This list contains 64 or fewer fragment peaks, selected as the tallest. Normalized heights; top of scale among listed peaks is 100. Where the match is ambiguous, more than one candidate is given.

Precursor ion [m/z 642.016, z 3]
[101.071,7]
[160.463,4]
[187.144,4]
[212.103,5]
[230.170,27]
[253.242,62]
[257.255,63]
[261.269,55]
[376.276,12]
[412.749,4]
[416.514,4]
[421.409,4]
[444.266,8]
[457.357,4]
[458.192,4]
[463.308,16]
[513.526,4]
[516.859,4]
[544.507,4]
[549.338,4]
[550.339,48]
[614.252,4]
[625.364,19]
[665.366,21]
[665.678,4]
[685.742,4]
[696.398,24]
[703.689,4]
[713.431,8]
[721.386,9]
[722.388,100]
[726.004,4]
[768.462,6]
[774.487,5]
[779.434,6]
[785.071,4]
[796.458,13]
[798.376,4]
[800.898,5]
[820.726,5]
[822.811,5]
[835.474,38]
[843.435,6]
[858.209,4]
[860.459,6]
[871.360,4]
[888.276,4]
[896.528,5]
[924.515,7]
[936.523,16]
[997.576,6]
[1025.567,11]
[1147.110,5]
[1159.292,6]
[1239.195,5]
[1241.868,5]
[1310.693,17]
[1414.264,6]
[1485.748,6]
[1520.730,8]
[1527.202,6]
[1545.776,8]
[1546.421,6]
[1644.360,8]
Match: [TMT6plex]-RQQAM[Oxidation]QTLGDSSK[TMT6plex]
Est. probability: 99%
Modified residues: a TMT 6/10/11-plex tag on the N-terminus, oxidation on M5 and a TMT 6/10/11-plex tag on K13
Chemical formula: C73[13C]8H140N22[15N]2O27S
Calculated monoisotopic mass: 1923.0250 Da
Explained intensity: 50%
Backbone bonds with an ion: 9 of 12
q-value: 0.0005
Protein match: Uncharacterized protein (MGAL_10B036217, A0A8B6EYQ6)
Protein positions: 30-42
Precursor neutral mass: 1923.026 Da
Stretches of unproven order: R1-A4
Matched peaks: [(376.276, "y1 +K[TMT6plex]"), (463.308, "y2 +S"), (550.339, "y3 +S"), (665.366, "y4 +D"), (722.388, "y5 +G"), (835.474, "y6 +L"), (936.523, "y7 +T"), (713.431, "b4"), (860.459, "b5 +M[Oxidation]"), (625.364, "b3-NH3"), (696.398, "b4-NH3"), (796.458, "b5-CH4SO"), (843.435, "b5-NH3"), (924.515, "b6-CH4SO"), (1025.567, "b7-CH4SO"), (1310.693, "b10-CH4SO"), (101.071, "Q immonium"), (230.170, "tag ion")]

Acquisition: The sample was sourced from Mytilus galloprovincialis. Conditions of this sample: run type: fraction series; material: gills; mixed conditions: control, solvent control (acetone) and TDCPP 10 µg/L at 7 and 28 days; extract: high pH reversed-phase peptide fraction; fraction: fraction 5. Proteins were cut into peptides with trypsin. What were the spectra measured on? LTQ Orbitrap Elite.